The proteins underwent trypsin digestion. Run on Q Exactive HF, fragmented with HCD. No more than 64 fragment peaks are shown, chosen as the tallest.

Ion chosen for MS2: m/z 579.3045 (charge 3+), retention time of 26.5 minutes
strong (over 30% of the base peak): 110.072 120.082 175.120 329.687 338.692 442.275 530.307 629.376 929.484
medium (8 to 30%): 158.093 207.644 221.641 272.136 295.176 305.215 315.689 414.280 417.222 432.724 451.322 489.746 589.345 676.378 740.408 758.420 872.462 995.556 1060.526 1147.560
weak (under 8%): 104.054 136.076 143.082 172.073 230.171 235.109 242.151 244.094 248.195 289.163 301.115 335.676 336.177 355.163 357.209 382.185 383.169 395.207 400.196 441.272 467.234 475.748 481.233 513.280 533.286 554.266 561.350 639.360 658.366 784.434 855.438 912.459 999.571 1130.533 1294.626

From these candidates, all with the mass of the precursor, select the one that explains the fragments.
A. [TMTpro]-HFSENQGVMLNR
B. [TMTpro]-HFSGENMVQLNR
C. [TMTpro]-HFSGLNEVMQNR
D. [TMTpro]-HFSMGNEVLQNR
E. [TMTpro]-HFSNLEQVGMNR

D, namely [TMTpro]-HFSMGNEVLQNR. In terms of matched b and y ions, the counts are 12 for A, 14 for B, 12 for C, 20 for D and 11 for E.

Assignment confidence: very strong
Peak labels: immonium F = 120.082, b1+ = 442.275, b3++ = 338.692, b3-H2O++ = 329.687, y4+ = 530.307, y5+ = 629.376, y8+ = 929.484, immonium H = 110.072, y1+ = 175.120, b1++ = 221.641, a1+ = 414.280, y3+ = 417.222, y6+ = 758.420, y9+ = 1060.526, b5++ = 432.724, b2+ = 589.345, y7+ = 872.462, b2++ = 295.176, cleaved tag = 305.215, b3+ = 676.378, b6++ = 489.746, y2-NH3+ = 272.136, y10+ = 1147.560, y1-NH3+ = 158.093, y6-H2O+ = 740.408, b7++ = 554.266, immonium M = 104.054, y8-NH3+ = 912.459, b3-H2O+ = 658.366, y2+ = 289.163, y3-NH3+ = 400.196, int GNE = 301.115, int FS = 235.109, y4-NH3+ = 513.280, int LQ = 242.151, y10-NH3+ = 1130.533, a2+ = 561.350, y7-NH3+ = 855.438, y11+ = 1294.626, int GN = 172.073, b4-H2O++ = 395.207, int NE = 244.094, b6-NH3++ = 481.233